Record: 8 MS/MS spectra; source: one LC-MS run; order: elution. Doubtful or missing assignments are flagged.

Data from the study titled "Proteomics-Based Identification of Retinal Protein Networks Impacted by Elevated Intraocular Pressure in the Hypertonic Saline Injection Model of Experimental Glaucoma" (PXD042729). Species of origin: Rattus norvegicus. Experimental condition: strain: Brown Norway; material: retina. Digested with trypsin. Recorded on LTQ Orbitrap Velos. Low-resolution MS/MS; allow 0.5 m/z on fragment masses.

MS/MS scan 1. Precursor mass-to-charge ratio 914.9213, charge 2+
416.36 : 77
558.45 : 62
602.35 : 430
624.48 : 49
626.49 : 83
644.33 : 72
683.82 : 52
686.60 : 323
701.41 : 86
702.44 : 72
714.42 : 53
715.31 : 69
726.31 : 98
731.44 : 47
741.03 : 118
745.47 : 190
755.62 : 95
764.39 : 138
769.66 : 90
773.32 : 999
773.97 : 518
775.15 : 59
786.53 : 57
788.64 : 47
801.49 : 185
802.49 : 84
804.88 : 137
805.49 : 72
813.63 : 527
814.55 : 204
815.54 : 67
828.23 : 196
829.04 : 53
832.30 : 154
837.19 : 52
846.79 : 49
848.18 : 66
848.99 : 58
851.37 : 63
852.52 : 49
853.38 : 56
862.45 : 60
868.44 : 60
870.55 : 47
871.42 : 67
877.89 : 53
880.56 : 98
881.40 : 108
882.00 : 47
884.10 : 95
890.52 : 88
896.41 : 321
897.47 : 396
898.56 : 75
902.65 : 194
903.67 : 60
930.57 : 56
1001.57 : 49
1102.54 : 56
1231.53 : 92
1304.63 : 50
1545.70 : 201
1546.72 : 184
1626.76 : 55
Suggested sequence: unknown

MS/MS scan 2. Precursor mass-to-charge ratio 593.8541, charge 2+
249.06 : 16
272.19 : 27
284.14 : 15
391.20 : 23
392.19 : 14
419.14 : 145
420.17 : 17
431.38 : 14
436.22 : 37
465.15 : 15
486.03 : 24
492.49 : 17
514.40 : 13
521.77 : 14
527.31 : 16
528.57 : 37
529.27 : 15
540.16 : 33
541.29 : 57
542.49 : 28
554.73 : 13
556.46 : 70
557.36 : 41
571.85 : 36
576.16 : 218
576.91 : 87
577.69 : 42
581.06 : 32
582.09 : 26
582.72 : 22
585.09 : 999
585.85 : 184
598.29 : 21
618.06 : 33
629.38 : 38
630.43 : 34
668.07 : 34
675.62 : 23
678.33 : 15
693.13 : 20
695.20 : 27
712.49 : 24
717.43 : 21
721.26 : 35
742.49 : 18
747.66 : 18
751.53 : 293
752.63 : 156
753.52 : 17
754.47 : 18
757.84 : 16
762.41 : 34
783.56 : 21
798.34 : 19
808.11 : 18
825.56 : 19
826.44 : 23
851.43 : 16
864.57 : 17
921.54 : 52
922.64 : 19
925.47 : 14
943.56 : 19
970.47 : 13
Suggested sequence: QHGIPIPVTPK 80%
Peaks accounted for: 419.14: b4-NH3 | 420.17: b4-NH3 M+1 | 436.22: b4 | 541.29: y5 | 585.09: precursor-H2O^2 | 629.38: b6-NH3 | 751.53: y7 | 752.63: y7 M+1 | 921.54: y9 | 922.64: y9 M+1

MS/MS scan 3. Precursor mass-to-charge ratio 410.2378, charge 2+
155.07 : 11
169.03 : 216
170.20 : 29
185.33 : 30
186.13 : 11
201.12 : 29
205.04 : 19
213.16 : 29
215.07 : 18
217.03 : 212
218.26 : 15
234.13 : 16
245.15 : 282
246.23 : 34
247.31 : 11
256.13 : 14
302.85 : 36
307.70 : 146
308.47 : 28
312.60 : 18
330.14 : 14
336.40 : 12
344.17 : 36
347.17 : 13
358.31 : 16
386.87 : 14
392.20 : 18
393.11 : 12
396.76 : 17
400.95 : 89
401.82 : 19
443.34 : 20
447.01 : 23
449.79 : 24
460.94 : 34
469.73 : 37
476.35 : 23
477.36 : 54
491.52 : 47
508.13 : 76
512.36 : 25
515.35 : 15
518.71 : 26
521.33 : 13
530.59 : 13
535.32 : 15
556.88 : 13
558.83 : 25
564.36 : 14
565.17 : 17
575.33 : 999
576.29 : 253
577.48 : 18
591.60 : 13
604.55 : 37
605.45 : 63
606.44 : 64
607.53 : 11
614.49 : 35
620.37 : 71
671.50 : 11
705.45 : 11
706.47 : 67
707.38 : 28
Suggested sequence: LMVELSK 65%; alternatively MLVELSK 5%
The fragments do not clearly separate these candidates.
Peaks accounted for (top candidate): 217.03: a2 or y2-NH3 | 245.15: b2 | 344.17: b3 | 400.95: precursor-H2O^2 | 476.35: y4 | 575.33: y5 | 576.29: y5 M+1 | 706.47: y6 | 707.38: y6 M+1

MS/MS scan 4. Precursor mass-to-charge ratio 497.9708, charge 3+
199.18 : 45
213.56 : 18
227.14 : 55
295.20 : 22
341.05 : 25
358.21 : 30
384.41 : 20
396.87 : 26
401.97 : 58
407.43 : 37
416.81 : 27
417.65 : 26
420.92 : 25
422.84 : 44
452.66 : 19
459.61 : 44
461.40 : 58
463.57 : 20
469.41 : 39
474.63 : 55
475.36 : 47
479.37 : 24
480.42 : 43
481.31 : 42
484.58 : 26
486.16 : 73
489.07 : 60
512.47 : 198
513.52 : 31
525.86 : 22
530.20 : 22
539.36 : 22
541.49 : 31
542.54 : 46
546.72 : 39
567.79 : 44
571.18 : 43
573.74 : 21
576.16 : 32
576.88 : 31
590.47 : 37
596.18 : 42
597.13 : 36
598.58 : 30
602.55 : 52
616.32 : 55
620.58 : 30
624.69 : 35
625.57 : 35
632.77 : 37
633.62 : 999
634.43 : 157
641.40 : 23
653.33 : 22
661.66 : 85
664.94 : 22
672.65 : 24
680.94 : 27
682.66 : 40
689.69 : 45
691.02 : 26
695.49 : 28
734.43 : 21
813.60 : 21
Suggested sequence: LINQPLPDLKNVK 70%
Peaks accounted for: 227.14: b2 | 469.41: b4 | 512.47: y9^2 | 633.62: y11^2 | 813.60: y7

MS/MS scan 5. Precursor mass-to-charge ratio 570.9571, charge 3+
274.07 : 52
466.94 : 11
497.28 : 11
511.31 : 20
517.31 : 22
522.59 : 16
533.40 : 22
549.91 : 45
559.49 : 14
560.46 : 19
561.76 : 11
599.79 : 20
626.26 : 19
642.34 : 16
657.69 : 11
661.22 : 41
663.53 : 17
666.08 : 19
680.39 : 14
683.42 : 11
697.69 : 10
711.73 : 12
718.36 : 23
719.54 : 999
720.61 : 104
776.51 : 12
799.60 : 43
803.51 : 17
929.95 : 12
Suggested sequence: IC(cam)PSDTVAEAVANHVK 60%
Peaks accounted for: 274.07: b2 | 533.40: y15^3 | 719.54: y14^2 | 799.60: y15^2

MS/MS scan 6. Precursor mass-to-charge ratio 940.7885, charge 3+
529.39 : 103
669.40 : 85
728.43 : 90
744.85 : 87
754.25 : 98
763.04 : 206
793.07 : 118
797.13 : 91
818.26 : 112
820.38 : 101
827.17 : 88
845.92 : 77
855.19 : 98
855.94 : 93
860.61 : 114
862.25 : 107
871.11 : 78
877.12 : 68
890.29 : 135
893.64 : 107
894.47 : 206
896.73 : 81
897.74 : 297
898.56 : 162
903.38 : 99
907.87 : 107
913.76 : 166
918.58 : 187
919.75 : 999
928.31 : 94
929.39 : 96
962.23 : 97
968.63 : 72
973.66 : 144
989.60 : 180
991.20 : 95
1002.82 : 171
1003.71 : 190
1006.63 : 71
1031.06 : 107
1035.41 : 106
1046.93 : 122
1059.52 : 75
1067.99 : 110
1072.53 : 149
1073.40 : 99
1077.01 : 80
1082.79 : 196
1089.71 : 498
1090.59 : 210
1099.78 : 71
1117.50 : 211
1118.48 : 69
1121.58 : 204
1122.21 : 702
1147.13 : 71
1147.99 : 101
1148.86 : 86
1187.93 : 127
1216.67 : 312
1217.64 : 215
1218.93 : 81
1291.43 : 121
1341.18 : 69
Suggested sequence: KLM(ox)HMADTIEEGTMPKEMSDIIQR 75%; alternatively KLMHM(ox)ADTIEEGTMPKEMSDIIQR 10%; alternatively KLMHMADTIEEGTM(ox)PKEMSDIIQR 5%
The fragments leave the site open.
Peaks accounted for (top candidate): 529.39: y4 | 728.43: b6 | 818.26: y14^2 | 860.61: y22^3 | 862.25: y7 | 989.60: y17^2 | 1046.93: y18^2 | 1082.79: y19^2 | 1147.99: y20^2 | 1216.67: y10 | 1217.64: y10 M+1

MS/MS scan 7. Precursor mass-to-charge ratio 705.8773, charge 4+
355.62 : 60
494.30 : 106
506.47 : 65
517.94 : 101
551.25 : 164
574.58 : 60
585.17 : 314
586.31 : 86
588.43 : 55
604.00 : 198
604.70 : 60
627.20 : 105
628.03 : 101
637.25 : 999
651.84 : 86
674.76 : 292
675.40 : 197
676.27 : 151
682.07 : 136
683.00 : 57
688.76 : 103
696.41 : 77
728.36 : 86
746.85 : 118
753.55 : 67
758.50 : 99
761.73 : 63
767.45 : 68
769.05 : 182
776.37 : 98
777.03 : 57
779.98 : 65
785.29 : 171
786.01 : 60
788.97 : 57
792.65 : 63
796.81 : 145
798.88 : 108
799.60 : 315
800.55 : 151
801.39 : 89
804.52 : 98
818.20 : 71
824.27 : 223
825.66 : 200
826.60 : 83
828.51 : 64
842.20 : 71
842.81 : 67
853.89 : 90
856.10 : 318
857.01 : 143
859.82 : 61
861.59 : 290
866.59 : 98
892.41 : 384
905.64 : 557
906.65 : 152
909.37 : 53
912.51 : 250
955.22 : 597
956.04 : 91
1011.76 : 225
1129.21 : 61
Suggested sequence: RDYIDHVSQVEPVDGVVLVDPELVK 90%
Mods: none
Intensity explained: 39%
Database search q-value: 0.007
Order not shown by the fragments: R1-V10, E11-G15, V19-V24
Peaks accounted for: 506.47: y9^2 | 637.25: b17^3 | 799.60: y7 | 804.52: y15^2 | 856.10: b15^2 | 892.41: b24^3 | 905.64: b16^2 | 912.51: y8 | 955.22: b17^2 | 1011.76: y9 or b18^2

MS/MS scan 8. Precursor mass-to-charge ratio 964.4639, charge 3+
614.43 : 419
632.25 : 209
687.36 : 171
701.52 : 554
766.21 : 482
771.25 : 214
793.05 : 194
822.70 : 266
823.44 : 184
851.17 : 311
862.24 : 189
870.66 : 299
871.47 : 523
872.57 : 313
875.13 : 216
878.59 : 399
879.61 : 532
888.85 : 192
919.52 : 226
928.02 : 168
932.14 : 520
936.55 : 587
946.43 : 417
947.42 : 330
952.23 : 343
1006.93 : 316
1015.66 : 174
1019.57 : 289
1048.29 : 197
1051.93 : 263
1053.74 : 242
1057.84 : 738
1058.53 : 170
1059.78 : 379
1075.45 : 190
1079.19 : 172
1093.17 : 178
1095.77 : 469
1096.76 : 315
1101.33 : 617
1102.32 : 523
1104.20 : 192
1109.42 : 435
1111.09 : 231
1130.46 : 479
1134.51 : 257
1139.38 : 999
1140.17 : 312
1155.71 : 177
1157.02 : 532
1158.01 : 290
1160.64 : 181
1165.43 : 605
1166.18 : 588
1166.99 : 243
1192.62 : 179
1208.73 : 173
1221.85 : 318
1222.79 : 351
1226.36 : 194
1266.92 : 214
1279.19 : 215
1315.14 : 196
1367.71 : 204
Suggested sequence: unknown